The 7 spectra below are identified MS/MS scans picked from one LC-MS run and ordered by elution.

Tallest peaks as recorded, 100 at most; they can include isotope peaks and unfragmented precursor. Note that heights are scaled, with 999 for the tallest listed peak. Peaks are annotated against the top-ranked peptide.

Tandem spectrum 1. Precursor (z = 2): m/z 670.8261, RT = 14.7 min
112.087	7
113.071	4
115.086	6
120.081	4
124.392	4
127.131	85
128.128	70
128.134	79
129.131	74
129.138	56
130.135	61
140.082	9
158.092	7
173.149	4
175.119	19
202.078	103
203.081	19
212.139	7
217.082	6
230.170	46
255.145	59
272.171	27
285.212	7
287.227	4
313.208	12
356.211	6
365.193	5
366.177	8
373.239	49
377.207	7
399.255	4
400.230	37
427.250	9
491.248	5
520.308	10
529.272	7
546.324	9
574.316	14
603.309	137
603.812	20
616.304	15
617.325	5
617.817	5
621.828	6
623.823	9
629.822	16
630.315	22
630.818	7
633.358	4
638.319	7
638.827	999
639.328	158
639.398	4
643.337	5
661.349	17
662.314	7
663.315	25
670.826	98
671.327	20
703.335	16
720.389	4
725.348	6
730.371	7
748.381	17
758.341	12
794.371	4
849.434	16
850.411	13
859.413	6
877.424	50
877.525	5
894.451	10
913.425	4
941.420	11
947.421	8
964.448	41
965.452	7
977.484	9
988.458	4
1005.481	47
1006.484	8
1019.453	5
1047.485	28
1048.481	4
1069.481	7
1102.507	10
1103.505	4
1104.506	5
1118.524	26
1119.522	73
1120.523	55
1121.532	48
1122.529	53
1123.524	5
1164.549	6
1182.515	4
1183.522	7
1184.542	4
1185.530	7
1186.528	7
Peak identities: 175.119 y(1); 272.171 y(2); 400.230 y(3); 529.272 y(4); 616.304 y(5); 703.335 y(6); 850.411 y(7); 964.448 y(8); 377.207 b(1); 491.248 b(2); 638.319 b(3); 725.348 b(4); 941.420 b(6); 1069.481 b(7); 158.092 y(1)-NH3; 255.145 y(2)-NH3; 947.421 y(8)-NH3; 427.250 b(2)-CH4SO; 574.316 b(3)-CH4SO; 661.349 b(4)-CH4SO; 748.381 b(5)-CH4SO; 794.371 b(5)-H2O; 877.424 b(6)-CH4SO; 1005.481 b(7)-CH4SO; 913.425 a(6); 638.827 precursor-CH4SO 2+; 662.314 precursor-NH3 2+; 670.826 precursor 2+; 112.087 immonium R-NH3; 120.081 immonium F; 230.170 intact tag; 127.131 reporter ion; 128.128 reporter ion; 128.134 reporter ion; 129.131 reporter ion; 129.138 reporter ion; 130.135 reporter ion; 639.328 precursor-CH4SO 2+ M+1; 671.327 precursor 2+ M+1; 965.452 y(8) M+1; 1006.484 b(7)-CH4SO M+1
Top candidate: [+229.1629]-M[+15.9949]NFSSEQPR (0.90)
Calculated monoisotopic mass: 1339.6393 Da
Error: -1.3 ppm
Matched intensity: 70%

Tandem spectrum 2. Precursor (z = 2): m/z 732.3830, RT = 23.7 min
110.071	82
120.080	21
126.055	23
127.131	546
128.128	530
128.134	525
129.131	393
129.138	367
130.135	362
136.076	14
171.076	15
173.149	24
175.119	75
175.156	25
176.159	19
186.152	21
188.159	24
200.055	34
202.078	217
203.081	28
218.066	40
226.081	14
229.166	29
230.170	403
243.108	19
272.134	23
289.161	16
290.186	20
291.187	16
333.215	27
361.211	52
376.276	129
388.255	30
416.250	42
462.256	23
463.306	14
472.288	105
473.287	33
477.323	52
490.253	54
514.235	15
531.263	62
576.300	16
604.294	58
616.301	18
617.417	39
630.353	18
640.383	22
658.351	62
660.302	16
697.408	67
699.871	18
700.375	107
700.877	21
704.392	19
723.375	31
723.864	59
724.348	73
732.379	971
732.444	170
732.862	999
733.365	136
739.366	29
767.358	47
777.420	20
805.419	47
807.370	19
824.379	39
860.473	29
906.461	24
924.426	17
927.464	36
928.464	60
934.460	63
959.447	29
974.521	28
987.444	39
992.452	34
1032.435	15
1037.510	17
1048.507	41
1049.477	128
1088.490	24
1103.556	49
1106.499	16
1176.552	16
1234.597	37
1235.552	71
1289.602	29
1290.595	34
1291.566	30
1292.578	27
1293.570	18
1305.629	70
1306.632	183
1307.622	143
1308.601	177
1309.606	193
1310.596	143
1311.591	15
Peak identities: 376.276 y(1); 477.323 y(2); 640.383 y(3); 697.408 y(4); 860.473 y(5); 974.521 y(6); 1103.556 y(7); 361.211 b(1); 490.253 b(2); 604.294 b(3); 767.358 b(4); 824.379 b(5); 987.444 b(6); 1088.490 b(7); 333.215 a(1); 462.256 a(2); 576.300 a(3); 739.366 a(4); 959.447 a(6); 723.375 precursor-H2O 2+; 723.864 precursor-NH3 2+; 732.379 precursor 2+; 136.076 immonium Y; 230.170 intact tag; 127.131 reporter ion; 128.128 reporter ion; 128.134 reporter ion; 129.131 reporter ion; 129.138 reporter ion; 130.135 reporter ion
Top candidate: [+229.1629]-MENYGYTK[+229.1629] (0.99)
Calculated monoisotopic mass: 1462.7532 Da
Error: -1.2 ppm
Matched intensity: 53%
Probably co-isolated: [+229.1629]-WGGQFENQNR/2 at m/z 732.86, with 175.119 y(1); 289.161 y(2); 531.263 y(4); 658.351 b(4); 660.302 y(5); 805.419 b(5); 807.370 y(6); 934.460 b(6); 992.452 y(8); 1048.507 b(7); 1049.477 y(9)

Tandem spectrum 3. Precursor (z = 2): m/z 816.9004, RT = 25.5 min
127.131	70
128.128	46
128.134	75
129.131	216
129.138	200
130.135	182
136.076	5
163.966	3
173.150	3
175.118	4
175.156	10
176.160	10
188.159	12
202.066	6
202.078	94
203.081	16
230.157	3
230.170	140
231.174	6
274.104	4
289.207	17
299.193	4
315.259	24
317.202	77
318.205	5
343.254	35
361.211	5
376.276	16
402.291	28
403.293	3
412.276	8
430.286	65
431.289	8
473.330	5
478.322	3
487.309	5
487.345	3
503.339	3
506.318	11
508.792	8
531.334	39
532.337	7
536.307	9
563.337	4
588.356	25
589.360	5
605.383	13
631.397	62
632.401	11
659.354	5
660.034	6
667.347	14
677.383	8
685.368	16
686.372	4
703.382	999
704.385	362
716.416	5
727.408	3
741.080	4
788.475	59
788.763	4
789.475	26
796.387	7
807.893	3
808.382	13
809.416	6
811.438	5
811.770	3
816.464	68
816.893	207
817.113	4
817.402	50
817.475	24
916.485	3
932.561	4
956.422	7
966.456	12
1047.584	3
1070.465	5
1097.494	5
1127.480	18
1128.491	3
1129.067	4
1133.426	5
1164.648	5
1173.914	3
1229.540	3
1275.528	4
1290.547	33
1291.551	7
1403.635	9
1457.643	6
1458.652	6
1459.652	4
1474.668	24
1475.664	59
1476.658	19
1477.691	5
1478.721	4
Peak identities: 376.276 y(1); 536.307 y(2); 667.347 y(3); 796.387 y(4); 956.422 y(5); 1070.465 y(6); 1127.480 y(7); 1290.547 y(8); 343.254 b(1); 506.318 b(2); 563.337 b(3); 677.383 b(4); 966.456 b(6); 1097.494 b(7); 315.259 a(1); 478.322 a(2); 807.893 precursor-H2O 2+; 808.382 precursor-NH3 2+; 136.076 immonium Y; 230.170 intact tag; 127.131 reporter ion; 128.128 reporter ion; 128.134 reporter ion; 129.131 reporter ion; 129.138 reporter ion; 130.135 reporter ion; 231.174 intact tag M+1; 1128.491 y(7) M+1; 1291.551 y(8) M+1
Top candidate: [+229.1629]-IYGNC[+57.0215]EMC[+57.0215]K[+229.1629] (0.90)
Calculated monoisotopic mass: 1631.7876 Da
Error: -0.8 ppm
Matched intensity: 31%

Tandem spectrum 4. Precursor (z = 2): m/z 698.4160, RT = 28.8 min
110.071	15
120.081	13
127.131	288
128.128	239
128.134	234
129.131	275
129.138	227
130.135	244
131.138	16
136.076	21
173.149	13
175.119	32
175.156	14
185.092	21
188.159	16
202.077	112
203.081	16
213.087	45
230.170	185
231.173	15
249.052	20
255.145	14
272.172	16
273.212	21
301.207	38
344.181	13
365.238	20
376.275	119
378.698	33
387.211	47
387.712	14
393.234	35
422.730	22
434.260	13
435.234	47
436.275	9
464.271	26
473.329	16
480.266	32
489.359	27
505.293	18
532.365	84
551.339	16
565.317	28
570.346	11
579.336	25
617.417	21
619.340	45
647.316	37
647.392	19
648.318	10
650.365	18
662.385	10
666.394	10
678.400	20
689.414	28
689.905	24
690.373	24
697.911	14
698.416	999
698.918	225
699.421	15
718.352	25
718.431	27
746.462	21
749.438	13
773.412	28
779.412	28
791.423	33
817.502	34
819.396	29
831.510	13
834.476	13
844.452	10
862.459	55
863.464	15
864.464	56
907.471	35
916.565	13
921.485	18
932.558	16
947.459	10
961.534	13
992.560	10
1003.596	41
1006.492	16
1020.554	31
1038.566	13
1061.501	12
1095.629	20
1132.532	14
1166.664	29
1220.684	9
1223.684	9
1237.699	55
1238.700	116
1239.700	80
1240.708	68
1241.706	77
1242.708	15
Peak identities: 376.275 y(1); 489.359 y(2); 617.417 y(3); 746.462 y(4); 817.502 y(5); 916.565 y(6); 1003.596 y(7); 393.234 b(1); 480.266 b(2); 579.336 b(3); 650.365 b(4); 779.412 b(5); 907.471 b(6); 1020.554 b(7); 365.238 a(1); 551.339 a(3); 992.560 a(7); 689.414 precursor-H2O 2+; 689.905 precursor-NH3 2+; 698.416 precursor 2+; 136.076 immonium Y; 230.170 intact tag; 127.131 reporter ion; 128.128 reporter ion; 128.134 reporter ion; 129.131 reporter ion; 129.138 reporter ion; 130.135 reporter ion; 131.138 reporter ion; 231.173 intact tag M+1; 698.918 precursor 2+ M+1; 699.421 precursor 2+ M+2
Top candidate: [+229.1629]-YSVAEQLK[+229.1629] (0.99)
Calculated monoisotopic mass: 1394.8175 Da
Error: -0.0 ppm
Matched intensity: 65%

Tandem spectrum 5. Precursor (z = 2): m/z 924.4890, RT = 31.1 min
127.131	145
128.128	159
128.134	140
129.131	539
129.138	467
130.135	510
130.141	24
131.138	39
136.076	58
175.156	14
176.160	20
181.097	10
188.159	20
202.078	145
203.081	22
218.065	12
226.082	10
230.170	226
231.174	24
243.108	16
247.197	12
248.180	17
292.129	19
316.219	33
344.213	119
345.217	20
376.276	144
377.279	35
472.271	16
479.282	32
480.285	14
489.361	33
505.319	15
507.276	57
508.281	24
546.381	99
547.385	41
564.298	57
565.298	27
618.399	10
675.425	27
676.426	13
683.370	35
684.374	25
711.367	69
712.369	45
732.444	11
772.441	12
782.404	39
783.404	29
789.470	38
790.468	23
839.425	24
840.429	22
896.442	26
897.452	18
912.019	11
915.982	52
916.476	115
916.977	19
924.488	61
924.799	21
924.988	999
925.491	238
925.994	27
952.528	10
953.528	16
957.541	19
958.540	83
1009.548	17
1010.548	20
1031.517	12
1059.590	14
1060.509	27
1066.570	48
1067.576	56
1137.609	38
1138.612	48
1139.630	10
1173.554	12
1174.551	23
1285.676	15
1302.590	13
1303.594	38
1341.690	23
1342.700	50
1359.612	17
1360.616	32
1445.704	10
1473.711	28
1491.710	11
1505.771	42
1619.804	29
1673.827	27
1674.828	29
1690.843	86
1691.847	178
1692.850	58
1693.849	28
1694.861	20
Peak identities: 376.276 y(1); 489.361 y(2); 546.381 y(3); 675.425 y(4); 789.470 y(5); 952.528 y(6); 1009.548 y(7); 1066.570 y(8); 1137.609 y(9); 1341.690 y(11); 344.213 b(1); 507.276 b(2); 564.298 b(3); 711.367 b(4); 782.404 b(5); 839.425 b(6); 896.442 b(7); 1173.554 b(9); 1302.590 b(10); 1359.612 b(11); 772.441 y(5)-NH3; 316.219 a(1); 479.282 a(2); 683.370 a(4); 915.982 precursor-NH3 2+; 924.488 precursor 2+; 136.076 immonium Y; 230.170 intact tag; 127.131 reporter ion; 128.128 reporter ion; 128.134 reporter ion; 129.131 reporter ion; 129.138 reporter ion; 130.135 reporter ion; 130.141 reporter ion; 131.138 reporter ion; 231.174 intact tag M+1; 345.217 b(1) M+1; 377.279 y(1) M+1; 480.285 a(2) M+1; 508.281 b(2) M+1; 547.385 y(3) M+1; 565.298 b(3) M+1; 676.426 y(4) M+1; 684.374 a(4) M+1; 712.369 b(4) M+1; 783.404 b(5) M+1; 790.468 y(5) M+1; 840.429 b(6) M+1; 897.452 b(7) M+1; 1010.548 y(7) M+1; 1067.576 y(8) M+1; 1138.612 y(9) M+1
Top candidate: [+229.1629]-NYGFAGGYNEGLK[+229.1629] (0.99)
Calculated monoisotopic mass: 1846.9619 Da
Error: +0.8 ppm
Matched intensity: 59%

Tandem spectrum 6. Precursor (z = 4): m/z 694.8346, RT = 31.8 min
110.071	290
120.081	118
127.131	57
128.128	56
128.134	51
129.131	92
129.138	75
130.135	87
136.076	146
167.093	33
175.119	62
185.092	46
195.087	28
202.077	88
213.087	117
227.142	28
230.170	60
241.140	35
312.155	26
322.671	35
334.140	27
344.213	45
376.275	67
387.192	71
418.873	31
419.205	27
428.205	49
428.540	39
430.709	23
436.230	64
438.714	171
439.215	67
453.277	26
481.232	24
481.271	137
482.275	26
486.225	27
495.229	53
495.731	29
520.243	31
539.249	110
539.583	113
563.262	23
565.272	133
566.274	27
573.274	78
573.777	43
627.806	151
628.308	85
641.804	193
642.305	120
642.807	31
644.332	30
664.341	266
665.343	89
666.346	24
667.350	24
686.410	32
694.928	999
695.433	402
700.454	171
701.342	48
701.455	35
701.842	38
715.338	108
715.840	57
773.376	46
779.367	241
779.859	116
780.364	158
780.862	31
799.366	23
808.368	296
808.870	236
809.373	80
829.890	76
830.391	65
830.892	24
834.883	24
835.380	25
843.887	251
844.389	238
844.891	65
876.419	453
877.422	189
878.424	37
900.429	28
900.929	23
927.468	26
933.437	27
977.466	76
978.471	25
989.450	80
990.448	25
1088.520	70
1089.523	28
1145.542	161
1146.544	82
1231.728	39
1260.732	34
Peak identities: 175.119 y(1); 436.230 y(3); 565.272 y(4); 664.341 y(5); 779.367 y(6); 876.419 y(7); 438.714 y(7) 2+; 977.466 y(8); 344.213 b(1); 481.271 b(2); 241.140 b(2) 2+; 644.332 b(3); 322.671 b(3) 2+; 773.376 b(4); 387.192 b(4) 2+; 430.709 b(5) 2+; 989.450 b(6); 495.229 b(6) 2+; 1088.520 b(7); 1145.542 b(8); 573.274 b(8) 2+; 641.804 b(9) 2+; 428.205 b(9) 3+; 715.338 b(10) 2+; 520.243 b(11) 3+; 808.368 b(12) 2+; 539.249 b(12) 3+; 843.887 b(13) 2+; 900.429 b(14) 2+; 486.225 b(6)-H2O 2+; 799.366 b(12)-H2O 2+; 834.883 b(13)-H2O 2+; 453.277 a(2); 167.093 GH-CO internal; 185.092 PD-CO internal; 195.087 GH internal; 213.087 PD internal; 312.155 PDV internal; 334.140 FEG internal; 110.071 immonium H; 120.081 immonium F; 136.076 immonium Y; 230.170 intact tag; 127.131 reporter ion; 128.128 reporter ion; 128.134 reporter ion; 129.131 reporter ion; 129.138 reporter ion; 130.135 reporter ion; 428.540 b(9) 3+ M+1; 439.215 y(7) 2+ M+1; 482.275 b(2) M+1; 495.731 b(6) 2+ M+1; 539.583 b(12) 3+ M+1; 566.274 y(4) M+1; 573.777 b(8) 2+ M+1; 642.305 b(9) 2+ M+1; 642.807 b(9) 2+ M+2; 665.343 y(5) M+1; 666.346 y(5) M+2; 715.840 b(10) 2+ M+1; 780.364 y(6) M+1; 808.870 b(12) 2+ M+1; 809.373 b(12) 2+ M+2; 835.380 b(13)-H2O 2+ M+1; 844.389 b(13) 2+ M+1; 844.891 b(13) 2+ M+2; 877.422 y(7) M+1; 878.424 y(7) M+2; 900.929 b(14) 2+ M+1; 978.471 y(8) M+1; 990.448 b(6) M+1; 1089.523 b(7) M+1; 1146.544 b(8) M+1
Top candidate: [+229.1629]-NHYESEVGHFEGAITPDVENFR (0.99)
Calculated monoisotopic mass: 2775.3092 Da
Error: +0.0 ppm
Matched intensity: 71%

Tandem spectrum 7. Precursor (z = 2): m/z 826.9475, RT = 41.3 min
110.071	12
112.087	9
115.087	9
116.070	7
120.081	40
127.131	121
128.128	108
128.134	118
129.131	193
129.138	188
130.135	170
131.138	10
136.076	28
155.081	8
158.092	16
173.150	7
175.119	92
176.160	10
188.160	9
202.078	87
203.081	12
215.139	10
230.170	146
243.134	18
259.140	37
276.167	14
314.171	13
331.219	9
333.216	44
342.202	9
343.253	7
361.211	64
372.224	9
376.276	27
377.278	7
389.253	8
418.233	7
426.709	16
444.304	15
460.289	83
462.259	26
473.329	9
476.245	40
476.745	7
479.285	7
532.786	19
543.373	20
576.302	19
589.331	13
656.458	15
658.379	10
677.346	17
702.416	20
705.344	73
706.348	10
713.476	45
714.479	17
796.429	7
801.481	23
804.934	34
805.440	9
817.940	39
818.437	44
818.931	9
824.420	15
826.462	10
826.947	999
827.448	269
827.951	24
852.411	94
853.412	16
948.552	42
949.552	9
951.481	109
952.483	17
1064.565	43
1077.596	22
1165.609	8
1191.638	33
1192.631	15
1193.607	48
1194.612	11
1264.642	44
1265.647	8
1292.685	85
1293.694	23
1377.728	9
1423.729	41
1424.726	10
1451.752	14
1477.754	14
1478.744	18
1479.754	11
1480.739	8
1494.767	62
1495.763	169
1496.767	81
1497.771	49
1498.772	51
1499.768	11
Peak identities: 175.119 y(1); 276.167 y(2); 389.253 y(3); 460.289 y(4); 589.331 y(5); 702.416 y(6); 801.481 y(7); 948.552 y(8); 1077.596 y(9); 1191.638 y(10); 1292.685 y(11); 361.211 b(1); 462.259 b(2); 576.302 b(3); 705.344 b(4); 852.411 b(5); 951.481 b(6); 1064.565 b(7); 1193.607 b(8); 1264.642 b(9); 1377.728 b(10); 158.092 y(1)-NH3; 259.140 y(2)-NH3; 372.224 y(3)-NH3; 333.216 a(1); 677.346 a(4); 824.420 a(5); 1165.609 a(8); 817.940 precursor-H2O 2+; 818.437 precursor-NH3 2+; 826.947 precursor 2+; 215.139 IT internal; 243.134 LE internal; 314.171 LEA internal; 342.202 VLE internal; 112.087 immonium R-NH3; 120.081 immonium F; 230.170 intact tag; 127.131 reporter ion; 128.128 reporter ion; 128.134 reporter ion; 129.131 reporter ion; 129.138 reporter ion; 130.135 reporter ion; 131.138 reporter ion; 706.348 b(4) M+1; 827.448 precursor 2+ M+1; 827.951 precursor 2+ M+2; 853.412 b(5) M+1; 949.552 y(8) M+1; 952.483 b(6) M+1; 1192.631 y(10) M+1; 1194.612 b(8) M+1; 1265.647 b(9) M+1; 1293.694 y(11) M+1
Top candidate: [+229.1629]-MTNEFVLEAITR (0.99)
Calculated monoisotopic mass: 1651.8806 Da
Error: -0.1 ppm
Matched intensity: 78%

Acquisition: This one is from Chryseobacterium sp. P567. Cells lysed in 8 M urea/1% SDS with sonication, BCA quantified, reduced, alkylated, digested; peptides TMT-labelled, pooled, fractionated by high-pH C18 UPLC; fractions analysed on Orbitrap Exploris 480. Digest: trypsin. Spectra from Orbitrap Exploris 480, fragmentation method HCD.